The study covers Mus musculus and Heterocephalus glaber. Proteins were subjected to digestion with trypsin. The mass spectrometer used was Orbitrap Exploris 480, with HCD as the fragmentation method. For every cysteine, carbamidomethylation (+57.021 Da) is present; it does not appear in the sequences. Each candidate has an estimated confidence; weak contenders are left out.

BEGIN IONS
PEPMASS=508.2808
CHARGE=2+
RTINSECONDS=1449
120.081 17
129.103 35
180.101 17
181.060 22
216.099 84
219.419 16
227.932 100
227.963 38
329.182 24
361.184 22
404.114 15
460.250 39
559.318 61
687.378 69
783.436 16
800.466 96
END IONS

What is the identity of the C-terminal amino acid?
Arginine, symbol R.

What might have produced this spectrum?
SQLQVVGER (prob. 99%)

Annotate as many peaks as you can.
361.184 = y3, 460.250 = y4, 559.318 = y5, 687.378 = y6, 800.466 = y7, 216.099 = b2, 329.182 = b3, 783.436 = y7-NH3

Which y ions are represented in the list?
y3, y4, y5, y6 and y7.